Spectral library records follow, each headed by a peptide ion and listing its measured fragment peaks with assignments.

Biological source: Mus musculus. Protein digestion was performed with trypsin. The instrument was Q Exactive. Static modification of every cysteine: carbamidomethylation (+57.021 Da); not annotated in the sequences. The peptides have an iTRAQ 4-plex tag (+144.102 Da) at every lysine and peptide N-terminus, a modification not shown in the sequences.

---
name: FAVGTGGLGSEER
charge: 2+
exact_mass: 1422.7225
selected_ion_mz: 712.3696
MZ: [110.071,145.108,175.119,216.146,218.162,228.182,232.141,246.157,288.203,291.215,292.177,303.215,304.161,331.188,331.210,348.237,359.240,363.215,388.267,400.231,404.299,418.241,432.237,434.286,444.293,460.232,462.284,503.330,513.315,517.253,519.328,531.326,586.276,604.285,634.354,655.297,673.307,679.875,680.376,691.318,703.372,731.404,733.420,804.387,820.455,905.416,907.489,923.498,929.469,962.453,964.510,1000.500,1020.438,1038.520,1061.521,1075.541,1093.551,1109.561,1113.589,1132.558,1214.635,1261.617,1278.631,1279.630]
h: [13,56,38,5,10,5,13,13,13,80,12,5,13,21,13,6,6,13,8,21,100,19,5,6,9,11,9,7,17,6,24,9,6,7,12,5,9,6,6,8,5,19,5,6,6,17,5,5,6,28,19,13,18,7,11,5,16,4,8,18,12,8,9,52]
ann: [null,"tag ion","y1",null,null,null,null,null,null,null,"b1",null,"y2",null,null,null,null,"b2",null,null,null,null,null,"a3",null,null,"b3",null,null,null,null,null,null,null,null,null,null,null,null,null,null,null,null,"y8",null,null,null,null,null,"y10",null,null,null,null,"y11",null,null,null,null,"y12",null,null,null,null]
Est. probability: 99%

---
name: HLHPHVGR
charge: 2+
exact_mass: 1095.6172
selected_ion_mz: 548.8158
MZ: [110.071,145.108,145.114,158.092,163.119,175.119,179.064,181.069,182.072,182.566,188.150,223.154,228.183,230.197,232.139,235.118,237.135,246.193,252.907,258.192,259.139,260.136,264.074,276.203,282.169,291.214,303.178,312.800,330.189,331.173,331.209,344.126,354.167,370.198,388.205,388.268,395.253,402.247,404.299,408.236,412.228,418.775,427.286,430.241,448.251,449.284,458.260,468.266,484.281,485.284,487.303,488.255,504.316,505.286,531.292,532.312,565.320,663.366,685.257,702.379,815.464,935.497,951.570,952.522]
h: [8,24,3,2,2,12,6,2,3,2,3,2,5,6,3,10,2,2,2,8,3,19,2,8,6,88,6,2,2,39,4,2,3,3,2,2,8,30,13,2,2,2,5,59,4,4,3,3,4,100,2,2,3,2,9,4,36,2,2,18,16,3,2,40]
ann: ["Imm-H","tag ion",null,"y1-17",null,"y1",null,null,null,null,null,null,null,null,"y2",null,null,null,null,null,null,null,null,null,"b1",null,null,null,null,null,"y3",null,null,null,null,null,"b2",null,null,"y7^2",null,null,null,null,null,null,null,"y4",null,null,null,null,"a3",null,null,"b3","y5",null,null,"y6","y7",null,null,null]
Est. probability: 99%

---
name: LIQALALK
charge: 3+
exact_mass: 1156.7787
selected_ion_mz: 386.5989
MZ: [101.071,110.071,120.081,130.068,136.075,143.102,143.109,145.108,145.114,157.134,158.092,170.060,172.145,173.128,175.119,183.149,188.150,201.123,202.130,216.145,226.183,228.182,229.155,230.198,240.088,244.177,245.173,246.156,246.193,250.172,255.144,258.193,260.149,263.139,271.176,272.168,273.119,273.167,274.152,287.183,287.219,288.203,289.210,291.215,299.195,301.199,301.234,314.231,315.215,329.230,358.257,368.251,371.277,388.304,395.252,404.299,471.341,475.336,497.331,499.336,516.292,542.379,570.374,588.419]
h: [7,15,28,5,4,14,14,51,13,12,16,4,5,4,37,5,13,25,8,51,4,6,30,18,5,4,4,6,6,5,5,53,6,9,4,5,7,16,13,5,21,12,44,100,5,22,5,7,46,9,22,10,36,24,12,59,12,47,4,77,5,4,48,4]
ann: ["Imm-Q",null,null,null,null,null,null,"tag ion",null,null,null,null,null,null,null,null,null,null,null,null,null,null,null,"a1",null,null,null,null,null,null,null,"b1",null,null,null,null,null,null,null,null,null,null,null,"y1",null,null,null,null,null,null,null,null,"b2",null,null,"y2","a3","y3",null,"b3",null,"a4","b4","y4"]
Est. probability: 99%

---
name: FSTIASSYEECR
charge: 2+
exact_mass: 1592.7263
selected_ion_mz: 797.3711
MZ: [112.087,133.043,136.076,145.108,158.092,175.119,216.145,218.161,223.108,246.157,264.183,266.150,272.070,284.160,291.215,292.178,293.112,303.178,318.123,318.144,335.149,347.205,361.182,379.209,388.268,405.258,416.263,429.155,436.230,444.236,447.164,452.262,462.247,464.192,480.257,492.290,544.323,549.315,565.347,575.331,579.322,593.235,593.342,664.378,673.364,692.406,756.300,807.436,843.331,866.401,901.475,930.362,965.469,983.390,1001.399,1114.484,1151.572,1215.531,1248.622,1284.553,1302.562,1349.668,1431.615,1449.630]
h: [9,10,23,81,26,78,15,18,10,20,23,10,11,18,26,41,11,26,40,10,88,13,85,19,19,15,25,13,25,25,9,18,83,39,62,18,20,10,18,19,24,12,19,18,20,21,14,13,23,22,12,54,22,11,100,42,11,26,48,11,64,11,12,78]
ann: ["Imm-R-17","Imm-C(cam)","Imm-Y","tag ion","y1-17","y1",null,null,null,null,"a1",null,null,null,null,"b1","int. YE",null,"y2-17",null,"y2",null,null,"b2",null,null,null,null,null,null,"y3-17","a3","b3-18","y3","b3",null,null,null,"a4","b4-18",null,"y4","b4","b5",null,null,"y5",null,"y6",null,null,"y7",null,"y8-18","y8","y9",null,"y10",null,"y11-18","y11",null,null,null]
Est. probability: 99%

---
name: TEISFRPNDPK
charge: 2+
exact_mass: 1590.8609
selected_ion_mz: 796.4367
MZ: [110.071,120.081,126.055,136.075,138.055,145.109,167.093,175.119,178.211,195.088,209.103,218.161,228.183,237.123,246.157,246.193,249.098,267.108,280.178,291.215,301.198,308.172,327.129,342.155,370.256,375.200,388.268,409.220,422.255,430.277,454.278,488.284,493.293,494.310,522.305,553.345,557.303,575.318,592.321,630.351,668.370,669.371,704.374,717.328,726.394,730.382,779.404,830.414,836.462,861.457,867.443,868.446,878.484,959.457,1060.507,1132.620,1160.585,1170.551,1187.585,1204.607,1283.634,1446.698,1447.747,1448.693]
h: [50,4,13,6,5,35,6,9,6,9,4,14,8,3,19,4,5,6,4,61,6,10,4,4,4,15,100,14,23,3,10,11,17,11,15,7,7,6,7,7,3,4,4,7,9,7,6,7,4,10,3,6,5,5,12,17,4,8,4,40,7,8,6,5]
ann: [null,"Imm-F",null,null,null,"tag ion",null,null,null,null,null,"a1",null,null,"b1",null,null,null,null,"y1",null,null,"int. PND",null,"y2-18","b2","y2",null,null,null,null,"b3",null,null,null,null,"b4-18","b4",null,null,null,null,"b5-18",null,null,null,null,null,null,"b6-17",null,null,"b6",null,null,null,null,null,"b9-17","b9",null,null,null,null]
Est. probability: 99%